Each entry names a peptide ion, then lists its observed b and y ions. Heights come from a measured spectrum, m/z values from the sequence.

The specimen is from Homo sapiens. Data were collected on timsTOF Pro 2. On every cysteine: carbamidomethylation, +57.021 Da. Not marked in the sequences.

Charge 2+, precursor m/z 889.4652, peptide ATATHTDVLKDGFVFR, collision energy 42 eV
244.129	16	b3
322.187	16	y2
345.177	84	b4
421.256	100	y3
482.236	72	b5
568.324	34	y4
583.283	16	b6
625.346	44	y5
698.310	33	b7
740.373	91	y6
797.379	36	b8
868.468	16	y7
910.463	34	b9
981.552	77	y8
1080.620	16	y9
1153.585	16	b11
1195.647	36	y10
1296.695	77	y11
1534.801	48	y13
1603.812	33	b15

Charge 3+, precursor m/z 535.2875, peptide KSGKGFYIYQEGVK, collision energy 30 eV
273.156	47	b3
303.203	80	y3
362.187	58	y6++
384.706	69	b7++
401.251	84	b4
418.729	100	y7++
432.245	41	y4
441.248	44	b8++
500.261	24	y8++
560.304	39	y5
605.341	52	b6
666.353	51	y11++
694.864	38	y12++
723.367	52	y6
768.404	25	b7
836.451	65	y7
881.488	50	b8
999.515	48	y8
1203.604	33	y10

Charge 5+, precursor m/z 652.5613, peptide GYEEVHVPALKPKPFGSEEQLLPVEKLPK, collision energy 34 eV
357.231	100	y6++
357.250	96	y3
479.177	20	b4
485.345	18	y4
548.277	18	b10++
614.387	18	y5
715.305	80	b6
724.898	71	b13++
810.508	62	y7
814.373	43	b7
923.592	38	y8
1018.575	45	y18++
1095.547	88	b10

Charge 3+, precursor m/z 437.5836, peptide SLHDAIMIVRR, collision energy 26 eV
337.710	35	y5++
338.182	16	b3
394.252	45	y6++
429.771	36	y7++
430.288	38	y3
487.284	100	y8++
524.246	32	b5
543.373	17	y4
555.814	43	y9++
637.330	25	b6
674.413	19	y5
787.497	13	y6
858.534	24	y7
973.561	22	y8

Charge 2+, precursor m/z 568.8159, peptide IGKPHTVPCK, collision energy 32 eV
307.143	44	y2
396.261	5	b4
404.196	100	y3
503.265	30	y4
533.319	18	b5
604.312	27	y5
634.367	10	b6
733.436	5	b7
830.488	12	b8
838.424	20	y7
1023.540	5	y9

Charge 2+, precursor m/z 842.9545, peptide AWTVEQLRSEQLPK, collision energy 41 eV
244.166	100	y2
258.124	24	b2
357.250	98	y3
359.171	43	b3
458.240	43	b4
485.308	9	y4
614.351	33	y5
715.341	37	b6
828.425	18	b7
857.484	38	y7
970.568	10	y8
1071.558	9	b9
1098.627	10	y9
1200.601	18	b10
1227.669	86	y10
1326.738	20	y11
1328.659	20	b11
1427.785	31	y12
1441.743	30	b12

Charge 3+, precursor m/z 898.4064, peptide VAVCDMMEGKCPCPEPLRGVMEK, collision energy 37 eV
407.196	29	y3
465.266	34	y8++
545.239	27	b5
578.313	54	y10++
706.855	58	y12++
807.320	41	b7
879.428	44	y15++
943.950	58	y16++
1009.470	25	y17++
1074.990	84	y18++
1121.479	16	b10
1132.504	66	y19++
1155.619	12	y10
1212.519	100	y20++
1274.053	12	b22++
1412.703	12	y12

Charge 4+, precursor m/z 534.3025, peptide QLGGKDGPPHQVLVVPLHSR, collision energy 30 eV
399.210	23	y3
404.245	39	y7++
460.787	24	y8++
494.254	66	b10++
512.294	23	y4
558.283	22	b11++
599.315	100	b6
609.347	73	y5
708.415	48	y6
850.442	79	b9
920.568	10	y8

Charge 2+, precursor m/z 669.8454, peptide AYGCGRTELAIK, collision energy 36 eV
235.108	72	b2
331.234	47	y3
674.408	43	y6
1008.457	100	b9
1047.562	22	y9
1079.494	77	b10
1104.583	42	y10
1192.578	18	b11

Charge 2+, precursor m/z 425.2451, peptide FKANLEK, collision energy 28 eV
276.155	20	y2
276.171	31	b2
389.239	50	y3
461.251	8	b4
503.282	28	y4
574.320	100	y5
574.335	20	b5
702.414	45	y6

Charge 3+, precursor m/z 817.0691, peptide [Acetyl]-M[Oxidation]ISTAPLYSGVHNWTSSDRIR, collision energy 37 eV
757.877	100	y13++
839.408	37	y14++
895.950	52	y15++
944.477	49	y16++
945.938	52	b17++
979.995	31	y17++
1022.486	55	b9
1030.519	53	y18++
1130.577	8	y20++

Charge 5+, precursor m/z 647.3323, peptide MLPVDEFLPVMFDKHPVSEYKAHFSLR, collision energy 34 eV
365.703	30	y6++
429.751	100	y7++
511.283	75	y8++
522.303	30	y4
619.320	78	y10++
659.362	36	y5
668.854	74	y11++
685.323	14	b6
717.380	41	y12++
730.399	35	y6
785.910	38	y13++
832.391	16	b7
858.494	74	y7
981.005	48	y16++
1046.525	65	y17++
1150.600	14	y9
1237.632	19	y10
1570.812	48	y13